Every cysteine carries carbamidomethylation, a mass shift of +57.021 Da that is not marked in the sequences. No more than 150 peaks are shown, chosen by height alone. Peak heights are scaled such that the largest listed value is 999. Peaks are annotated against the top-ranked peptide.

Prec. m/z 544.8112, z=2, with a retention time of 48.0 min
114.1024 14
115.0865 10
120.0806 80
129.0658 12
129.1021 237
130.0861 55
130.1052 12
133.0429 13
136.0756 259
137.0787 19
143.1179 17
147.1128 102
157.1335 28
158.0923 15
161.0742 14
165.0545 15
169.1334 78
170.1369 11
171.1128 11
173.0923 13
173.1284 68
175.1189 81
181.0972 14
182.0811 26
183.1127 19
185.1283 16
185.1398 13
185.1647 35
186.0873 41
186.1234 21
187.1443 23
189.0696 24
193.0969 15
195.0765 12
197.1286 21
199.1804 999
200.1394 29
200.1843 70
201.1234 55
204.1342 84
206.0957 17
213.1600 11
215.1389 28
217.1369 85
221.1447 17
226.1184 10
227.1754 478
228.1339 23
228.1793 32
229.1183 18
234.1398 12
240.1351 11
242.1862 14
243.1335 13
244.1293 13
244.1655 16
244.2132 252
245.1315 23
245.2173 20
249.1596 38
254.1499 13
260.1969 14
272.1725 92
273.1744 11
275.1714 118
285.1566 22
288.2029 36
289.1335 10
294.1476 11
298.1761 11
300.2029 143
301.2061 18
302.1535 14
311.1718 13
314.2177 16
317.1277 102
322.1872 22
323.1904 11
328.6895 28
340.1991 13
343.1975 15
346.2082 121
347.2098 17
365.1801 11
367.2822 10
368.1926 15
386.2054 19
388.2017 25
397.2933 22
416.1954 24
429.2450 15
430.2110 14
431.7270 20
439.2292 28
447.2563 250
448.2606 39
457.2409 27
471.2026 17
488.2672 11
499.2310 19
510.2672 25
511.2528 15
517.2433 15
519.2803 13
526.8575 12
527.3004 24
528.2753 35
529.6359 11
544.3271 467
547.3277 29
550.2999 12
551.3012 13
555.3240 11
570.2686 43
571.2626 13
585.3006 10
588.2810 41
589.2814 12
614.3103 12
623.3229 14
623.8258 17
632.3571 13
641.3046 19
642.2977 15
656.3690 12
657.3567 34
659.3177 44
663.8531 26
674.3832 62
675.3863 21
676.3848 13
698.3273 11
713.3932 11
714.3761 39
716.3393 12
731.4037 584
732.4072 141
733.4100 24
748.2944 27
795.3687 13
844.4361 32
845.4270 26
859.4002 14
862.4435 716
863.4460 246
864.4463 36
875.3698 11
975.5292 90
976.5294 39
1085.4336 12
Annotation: 199.1804 -> a2 | 862.4435 -> y9 | 731.4037 -> y8 | 227.1754 -> b2 | 447.2563 -> y5 | 863.4460 -> y9+i | 129.1021 -> y1-18 | 732.4072 -> y8+i | 346.2082 -> y4 | 275.1714 -> y3 | 147.1128 -> y1 | 317.1277 -> internal MGQ | 975.5292 -> y10 | 217.1369 -> internal LM-28 | 204.1342 -> y2 | 200.1843 -> a2+i | 173.1284 -> internal VT-28 | 674.3832 -> y7 | 201.1234 -> internal VT | 130.0861 -> y1-17 | 186.0873 -> internal GQ | 976.5294 -> y10+i | 714.3761 -> y8-17 | 448.2606 -> y5+i | 864.4463 -> y9+2i | 657.3567 -> y7-17 | 844.4361 -> y9-18 | 228.1793 -> b2+i | 200.1394 -> internal QV-28 | 328.6895 -> y7-18(2+) | 733.4100 -> y8+2i | 189.0696 -> internal MG | 416.1954 -> internal MGQV | 228.1339 -> internal QV | 245.1315 -> internal LM | 285.1566 -> internal GQV | 186.1234 -> y2-18 | 675.3863 -> y7+i | 431.7270 -> y9(2+) | 183.1127 -> internal VT-18 | 386.2054 -> internal GQVT | 347.2098 -> y4+i | 158.0923 -> internal GQ-28 | 429.2450 -> y5-18 | 343.1975 -> internal VTAA | 161.0742 -> internal MG-28 | 302.1535 -> internal LMG | 430.2110 -> internal LMGQ | 244.1293 -> internal TAA | 676.3848 -> y7+2i | 173.0923 -> internal TA | 130.1052 -> y1-18+i | 656.3690 -> y7-18 | 129.0658 -> internal AG | 488.2672 -> y10(2+) | 713.3932 -> y8-18 | 226.1184 -> internal TAA-18
Suggested sequence: LLMGQVTAAGK
P(correct): 0.99
Could also be: n/a
Modifications: none | Molecular formula: C47H85N13O14S | Precursor error: +1.7 ppm | Matched intensity: 65% | Bond coverage: 9 of 10 | Neutral mass: 1087.608 Da

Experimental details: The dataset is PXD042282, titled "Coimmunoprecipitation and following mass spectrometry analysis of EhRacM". The sample is from Entamoeba histolytica HM-1:IMSS. Conditions of this sample: strain: HM-1:IMSS; material: trophozoites; genotype: empty vector (pEhEx-HA mock); treatment: DSP crosslinking; medium: BIS medium; extract: anti-HA co-immunoprecipitation eluate. The proteins were cleaved with trypsin. The instrument was Orbitrap Fusion Lumos.